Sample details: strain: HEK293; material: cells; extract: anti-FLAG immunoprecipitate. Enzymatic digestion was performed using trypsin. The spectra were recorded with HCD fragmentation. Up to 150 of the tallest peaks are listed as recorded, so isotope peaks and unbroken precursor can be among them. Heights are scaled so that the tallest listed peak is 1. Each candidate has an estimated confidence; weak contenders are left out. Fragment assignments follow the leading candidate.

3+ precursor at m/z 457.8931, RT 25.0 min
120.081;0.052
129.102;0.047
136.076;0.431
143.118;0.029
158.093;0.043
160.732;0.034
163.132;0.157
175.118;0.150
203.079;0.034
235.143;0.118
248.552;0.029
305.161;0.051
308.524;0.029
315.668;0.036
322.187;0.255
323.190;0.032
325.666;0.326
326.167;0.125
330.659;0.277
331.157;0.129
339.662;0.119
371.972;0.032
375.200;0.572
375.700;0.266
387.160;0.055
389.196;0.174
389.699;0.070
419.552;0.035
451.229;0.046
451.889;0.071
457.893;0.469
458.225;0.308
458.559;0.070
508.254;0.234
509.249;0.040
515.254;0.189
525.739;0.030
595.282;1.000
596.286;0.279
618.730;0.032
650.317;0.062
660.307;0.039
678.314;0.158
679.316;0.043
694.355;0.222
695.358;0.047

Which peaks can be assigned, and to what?
y1 175.118 | y2 322.187 | y3 451.229 | y4 508.254 | y5 595.282 | y6 694.355 | y10+++ 419.552 | b3 387.160 | b4 515.254 | b5 678.314 | b5++ 339.662 | b6++ 389.196 | b9++ 525.739 | y1-NH3 158.093 | y2-NH3 305.161 | b5-H2O 660.307 | b5-H2O++ 330.659 | parent-H2O+++ 451.889 | parent+++ 457.893 | imm. F 120.081 | imm. Y 136.076 | y2 isotope 323.190 | b5-H2O++ isotope 331.157 | b6++ isotope 389.699 | parent+++ isotope 458.225 | parent+++ 2nd isotope 458.559 | y5 isotope 596.286 | b5 isotope 679.316 | y6 isotope 695.358

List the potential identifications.
1) DRDKYVSGEFR [99%]